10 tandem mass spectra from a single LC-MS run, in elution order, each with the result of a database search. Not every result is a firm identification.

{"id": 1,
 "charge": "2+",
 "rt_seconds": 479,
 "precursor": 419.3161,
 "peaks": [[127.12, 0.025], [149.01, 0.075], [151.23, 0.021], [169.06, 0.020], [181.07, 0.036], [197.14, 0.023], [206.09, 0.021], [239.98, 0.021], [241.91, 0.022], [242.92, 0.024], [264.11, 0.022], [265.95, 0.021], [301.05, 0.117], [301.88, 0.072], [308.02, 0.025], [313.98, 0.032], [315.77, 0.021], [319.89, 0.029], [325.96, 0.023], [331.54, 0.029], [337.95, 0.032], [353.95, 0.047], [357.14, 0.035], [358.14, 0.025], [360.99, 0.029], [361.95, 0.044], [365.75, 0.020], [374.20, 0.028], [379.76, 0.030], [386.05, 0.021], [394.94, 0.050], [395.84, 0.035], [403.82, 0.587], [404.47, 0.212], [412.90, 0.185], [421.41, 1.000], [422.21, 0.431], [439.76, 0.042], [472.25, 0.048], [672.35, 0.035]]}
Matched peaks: none made
Peptide candidates: no reliable match

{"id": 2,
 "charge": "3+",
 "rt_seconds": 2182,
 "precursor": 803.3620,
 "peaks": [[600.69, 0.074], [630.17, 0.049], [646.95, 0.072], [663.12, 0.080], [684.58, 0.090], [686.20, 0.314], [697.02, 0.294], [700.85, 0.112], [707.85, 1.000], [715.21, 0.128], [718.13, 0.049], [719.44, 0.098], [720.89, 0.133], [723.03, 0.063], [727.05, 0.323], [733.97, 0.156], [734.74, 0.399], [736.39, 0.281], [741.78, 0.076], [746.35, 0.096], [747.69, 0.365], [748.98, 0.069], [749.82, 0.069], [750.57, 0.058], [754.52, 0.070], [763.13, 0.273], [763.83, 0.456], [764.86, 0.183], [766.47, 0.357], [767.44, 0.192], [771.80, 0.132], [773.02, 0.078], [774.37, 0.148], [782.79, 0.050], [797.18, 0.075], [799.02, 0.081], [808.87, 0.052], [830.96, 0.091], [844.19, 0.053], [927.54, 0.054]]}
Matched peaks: none made
Peptide candidates: not identified

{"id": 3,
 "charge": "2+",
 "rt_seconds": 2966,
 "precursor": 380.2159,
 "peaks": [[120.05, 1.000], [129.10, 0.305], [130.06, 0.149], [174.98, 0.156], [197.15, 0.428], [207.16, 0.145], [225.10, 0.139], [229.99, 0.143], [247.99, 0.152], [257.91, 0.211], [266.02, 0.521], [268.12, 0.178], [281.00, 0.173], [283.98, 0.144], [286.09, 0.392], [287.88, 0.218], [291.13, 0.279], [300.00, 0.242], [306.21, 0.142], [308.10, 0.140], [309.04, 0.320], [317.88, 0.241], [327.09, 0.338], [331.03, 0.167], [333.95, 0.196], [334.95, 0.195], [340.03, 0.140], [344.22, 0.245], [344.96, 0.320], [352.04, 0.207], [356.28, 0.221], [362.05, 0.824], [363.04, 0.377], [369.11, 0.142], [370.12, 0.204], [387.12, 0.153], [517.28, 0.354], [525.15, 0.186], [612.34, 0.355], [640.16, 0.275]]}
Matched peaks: none made
Peptide candidates: no confident match

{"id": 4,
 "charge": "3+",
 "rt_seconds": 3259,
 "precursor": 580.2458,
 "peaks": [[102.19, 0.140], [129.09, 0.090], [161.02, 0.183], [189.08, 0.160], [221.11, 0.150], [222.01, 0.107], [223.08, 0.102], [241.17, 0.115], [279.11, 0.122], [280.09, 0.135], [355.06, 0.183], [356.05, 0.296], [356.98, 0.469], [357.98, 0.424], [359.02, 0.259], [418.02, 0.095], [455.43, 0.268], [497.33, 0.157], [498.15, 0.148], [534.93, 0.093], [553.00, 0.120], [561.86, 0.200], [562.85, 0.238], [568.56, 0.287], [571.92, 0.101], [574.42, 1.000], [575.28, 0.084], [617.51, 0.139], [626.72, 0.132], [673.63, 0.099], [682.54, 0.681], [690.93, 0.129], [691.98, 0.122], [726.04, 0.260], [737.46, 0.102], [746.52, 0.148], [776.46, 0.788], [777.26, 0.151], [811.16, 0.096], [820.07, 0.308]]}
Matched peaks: 497.33 y8^2; 561.86 y9^2 +E; 626.72 y10^2 +E; 690.93 y11^2 +E; 617.51 b5; 746.52 b6 +E; 574.42 precursor-H2O^3
Peptide candidates:
1. QTEEEEGEDNHFFK, probability 90%
Species: Mus musculus

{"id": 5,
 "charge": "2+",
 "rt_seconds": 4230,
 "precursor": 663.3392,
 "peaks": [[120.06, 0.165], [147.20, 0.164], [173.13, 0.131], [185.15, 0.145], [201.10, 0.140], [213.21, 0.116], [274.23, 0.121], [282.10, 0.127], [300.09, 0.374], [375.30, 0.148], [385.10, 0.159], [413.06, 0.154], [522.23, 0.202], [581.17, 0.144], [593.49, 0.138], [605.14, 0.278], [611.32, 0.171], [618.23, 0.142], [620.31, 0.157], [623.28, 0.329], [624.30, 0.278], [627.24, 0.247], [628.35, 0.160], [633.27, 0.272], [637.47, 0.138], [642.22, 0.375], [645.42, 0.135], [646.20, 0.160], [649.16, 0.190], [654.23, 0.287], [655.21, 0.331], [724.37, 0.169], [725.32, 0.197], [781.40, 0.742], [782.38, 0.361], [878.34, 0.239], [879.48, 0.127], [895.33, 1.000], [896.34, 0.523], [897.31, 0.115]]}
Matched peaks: 274.23 y2 +VR; 375.30 y3 +T; 522.23 y4 +F; 623.28 y5 +T; 724.37 y6 +T; 781.40 y7 +G; 895.33 y8 +N; 878.34 y8-NH3; 300.09 b3-H2O; 413.06 b4-H2O; 654.23 precursor-H2O^2; 655.21 precursor-NH3^2; 120.06 imm. F; 782.38 y7 M+1; 879.48 y8-NH3 M+1; 896.34 y8 M+1
Peptide candidates:
1. ETSLNGTTFTVR, probability 99%
Species: Mus musculus

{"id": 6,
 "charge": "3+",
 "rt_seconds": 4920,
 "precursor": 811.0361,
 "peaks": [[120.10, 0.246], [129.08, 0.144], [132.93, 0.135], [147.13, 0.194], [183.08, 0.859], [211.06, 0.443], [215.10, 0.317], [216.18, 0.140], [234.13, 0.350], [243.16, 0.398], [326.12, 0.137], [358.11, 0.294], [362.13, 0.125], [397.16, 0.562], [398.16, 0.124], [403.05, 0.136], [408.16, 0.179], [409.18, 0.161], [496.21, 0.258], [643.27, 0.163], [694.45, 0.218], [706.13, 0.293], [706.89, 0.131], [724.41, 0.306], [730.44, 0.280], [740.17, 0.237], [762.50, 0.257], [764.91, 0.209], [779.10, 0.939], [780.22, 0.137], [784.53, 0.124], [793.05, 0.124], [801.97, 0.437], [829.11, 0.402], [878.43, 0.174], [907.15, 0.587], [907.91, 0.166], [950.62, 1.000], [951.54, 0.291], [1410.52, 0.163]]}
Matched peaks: 147.13 y1 +K; 829.11 y14^2; 878.43 y15^2 +V; 907.15 y16^2 +G; 950.62 y17^2 +S; 730.44 y19^3 +C(cam)E; 243.16 b2 +IE; 403.05 b3 +C(cam); 129.08 y1-H2O; 762.50 y7-NH3; 215.10 a2; 120.10 imm. F
Peptide candidates:
1. IEC(cam)ESGVEDC(cam)GRYPSVIEFGK, probability 90%
Species: Mus musculus

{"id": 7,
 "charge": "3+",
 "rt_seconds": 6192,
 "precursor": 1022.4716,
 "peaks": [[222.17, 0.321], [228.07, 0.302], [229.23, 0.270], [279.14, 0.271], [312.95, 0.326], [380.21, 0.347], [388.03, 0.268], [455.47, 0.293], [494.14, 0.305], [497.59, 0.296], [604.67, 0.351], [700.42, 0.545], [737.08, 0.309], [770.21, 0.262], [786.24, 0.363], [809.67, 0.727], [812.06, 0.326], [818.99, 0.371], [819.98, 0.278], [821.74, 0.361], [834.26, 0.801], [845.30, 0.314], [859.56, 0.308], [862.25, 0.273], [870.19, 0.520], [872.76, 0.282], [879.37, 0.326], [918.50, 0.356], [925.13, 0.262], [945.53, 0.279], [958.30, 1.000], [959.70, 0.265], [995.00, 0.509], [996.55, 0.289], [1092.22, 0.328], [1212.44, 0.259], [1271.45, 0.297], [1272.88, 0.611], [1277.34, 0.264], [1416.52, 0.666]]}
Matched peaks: none made
Peptide candidates: no confident match

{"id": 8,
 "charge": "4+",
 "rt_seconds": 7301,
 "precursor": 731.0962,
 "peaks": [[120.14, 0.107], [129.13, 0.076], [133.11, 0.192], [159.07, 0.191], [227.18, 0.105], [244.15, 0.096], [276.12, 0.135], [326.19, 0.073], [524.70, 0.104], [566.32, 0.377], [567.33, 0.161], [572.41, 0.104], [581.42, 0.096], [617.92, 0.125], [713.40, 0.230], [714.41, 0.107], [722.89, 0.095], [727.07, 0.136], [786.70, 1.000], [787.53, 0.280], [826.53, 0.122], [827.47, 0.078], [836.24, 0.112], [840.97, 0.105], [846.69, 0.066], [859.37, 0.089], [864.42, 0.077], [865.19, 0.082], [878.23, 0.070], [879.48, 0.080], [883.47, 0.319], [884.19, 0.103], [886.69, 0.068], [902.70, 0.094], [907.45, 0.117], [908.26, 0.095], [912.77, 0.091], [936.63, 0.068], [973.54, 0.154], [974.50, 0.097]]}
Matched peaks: none made
Peptide candidates: unassigned

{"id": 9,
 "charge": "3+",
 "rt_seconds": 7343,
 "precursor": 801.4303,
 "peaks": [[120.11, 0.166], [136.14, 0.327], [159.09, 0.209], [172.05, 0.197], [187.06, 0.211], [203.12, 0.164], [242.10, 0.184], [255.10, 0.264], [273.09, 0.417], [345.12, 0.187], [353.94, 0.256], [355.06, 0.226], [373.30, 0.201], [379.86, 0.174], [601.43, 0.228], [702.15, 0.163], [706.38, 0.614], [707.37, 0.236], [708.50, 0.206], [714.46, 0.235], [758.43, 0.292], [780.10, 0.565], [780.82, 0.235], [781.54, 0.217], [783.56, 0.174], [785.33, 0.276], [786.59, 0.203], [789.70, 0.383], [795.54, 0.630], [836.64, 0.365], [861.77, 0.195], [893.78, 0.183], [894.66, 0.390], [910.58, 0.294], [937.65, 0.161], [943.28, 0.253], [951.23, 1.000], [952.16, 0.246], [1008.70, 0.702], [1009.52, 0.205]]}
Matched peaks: 373.30 y3 +LLK; 187.06 y3^2; 702.15 y14^2; 242.10 b2 +LK; 795.54 precursor-H2O^3
Peptide candidates:
1. LKENINC(cam)QLSNSSSTKPGALLK, probability 60%

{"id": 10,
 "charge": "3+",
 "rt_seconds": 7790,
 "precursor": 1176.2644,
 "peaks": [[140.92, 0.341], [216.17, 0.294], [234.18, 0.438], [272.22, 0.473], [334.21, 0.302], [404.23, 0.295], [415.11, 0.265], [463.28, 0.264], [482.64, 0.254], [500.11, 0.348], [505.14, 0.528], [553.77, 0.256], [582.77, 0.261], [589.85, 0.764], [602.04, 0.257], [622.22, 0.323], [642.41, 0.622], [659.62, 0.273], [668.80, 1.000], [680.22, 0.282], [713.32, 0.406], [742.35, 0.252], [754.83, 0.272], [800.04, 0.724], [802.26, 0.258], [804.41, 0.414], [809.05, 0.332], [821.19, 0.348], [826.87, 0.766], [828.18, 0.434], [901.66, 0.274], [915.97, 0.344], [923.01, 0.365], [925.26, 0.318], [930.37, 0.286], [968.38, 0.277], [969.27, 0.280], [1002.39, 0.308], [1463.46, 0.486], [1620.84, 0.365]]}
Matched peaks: none made
Peptide candidates: none found

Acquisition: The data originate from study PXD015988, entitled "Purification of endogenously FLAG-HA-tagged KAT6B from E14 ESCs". The biological source of the sample is Mus musculus. Nuclear extract, anti-FLAG bead pull-down, 3xFLAG peptide elution, SDS-PAGE, in-gel trypsin digestion, StageTip cleanup; nanoLC on 50 cm EASY-Spray column, Orbitrap Fusion Lumos DDA with HCD and ion trap MS2. Sample conditions: strain: E14 embryonic stem cells; material: nuclear extract; genotype: endogenous N-terminal FLAG-HA-tagged Kat6b; treatment: FLAG affinity purification, bait KAT6B; extract: anti-FLAG pull-down eluate, in-gel trypsin digest. The protein sample was treated with trypsin for digestion. Instrument: Orbitrap Fusion Lumos (fragmentation by HCD). Fragments were measured at unit resolution, so match them within 0.5 m/z.